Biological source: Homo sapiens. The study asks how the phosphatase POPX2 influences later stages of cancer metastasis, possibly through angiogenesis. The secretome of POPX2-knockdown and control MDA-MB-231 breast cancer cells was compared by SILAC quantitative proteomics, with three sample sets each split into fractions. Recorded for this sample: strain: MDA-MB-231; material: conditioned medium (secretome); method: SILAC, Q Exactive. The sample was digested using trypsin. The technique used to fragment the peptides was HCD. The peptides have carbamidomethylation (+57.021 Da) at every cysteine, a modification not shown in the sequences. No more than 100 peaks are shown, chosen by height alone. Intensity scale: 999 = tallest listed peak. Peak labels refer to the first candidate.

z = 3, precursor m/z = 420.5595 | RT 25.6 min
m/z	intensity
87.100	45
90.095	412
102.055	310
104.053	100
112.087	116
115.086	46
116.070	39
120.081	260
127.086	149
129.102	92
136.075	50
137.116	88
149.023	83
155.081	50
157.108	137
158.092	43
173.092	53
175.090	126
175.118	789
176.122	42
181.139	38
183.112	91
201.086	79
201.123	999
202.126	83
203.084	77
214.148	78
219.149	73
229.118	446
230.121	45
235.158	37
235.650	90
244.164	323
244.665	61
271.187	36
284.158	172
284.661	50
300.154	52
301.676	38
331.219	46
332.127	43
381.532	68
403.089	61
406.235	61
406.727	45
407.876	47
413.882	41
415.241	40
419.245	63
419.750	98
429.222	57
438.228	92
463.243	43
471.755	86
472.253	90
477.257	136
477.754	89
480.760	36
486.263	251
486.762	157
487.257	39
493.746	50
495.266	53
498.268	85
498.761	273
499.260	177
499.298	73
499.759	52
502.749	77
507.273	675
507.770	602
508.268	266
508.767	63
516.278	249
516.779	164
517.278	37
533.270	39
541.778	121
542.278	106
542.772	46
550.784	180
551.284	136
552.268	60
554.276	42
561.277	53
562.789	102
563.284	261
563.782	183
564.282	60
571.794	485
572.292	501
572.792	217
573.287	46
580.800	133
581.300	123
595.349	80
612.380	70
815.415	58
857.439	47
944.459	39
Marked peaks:
y1 175.118
y2 331.219
y3++ 244.164
y4++ 301.676
y6++ 415.241
y7++ 480.760
y8++ 516.278
y9++ 580.800
b2 229.118
b3 300.154
y1-H2O 157.108
y1-NH3 158.092
y3-NH3++ 235.650
y6-H2O++ 406.235
y6-NH3++ 406.727
y7-H2O++ 471.755
y8-H2O++ 507.273
y9-H2O++ 571.794
y9-NH3++ 572.292
a2 201.123
internal EA-CO 173.092
internal AM-CO 175.090
internal EA 201.086
internal AM 203.084
internal EAM 332.127
internal LNDR 499.260
internal NDRR 542.278
imm. E 102.055
imm. M 104.053
imm. R-NH3 112.087
y1 isotope 176.122
a2 isotope 202.126
b2 isotope 230.121
y3++ isotope 244.665
y7-H2O++ isotope 472.253
y8-H2O++ isotope 507.770
y8-H2O++ 2nd isotope 508.268
y8-H2O++ 3rd isotope 508.767
y8++ isotope 516.779
y8++ 2nd isotope 517.278
y9-NH3++ isotope 572.792
y9++ isotope 581.300
Proposed peptide: VEAMLNDRRR - very high, 99%
Modifications: none | Theoretical neutral mass: 1258.6564 Da | Precursor error: +0.2 ppm | Explained intensity: 60% | Precursor neutral mass: 1258.657 Da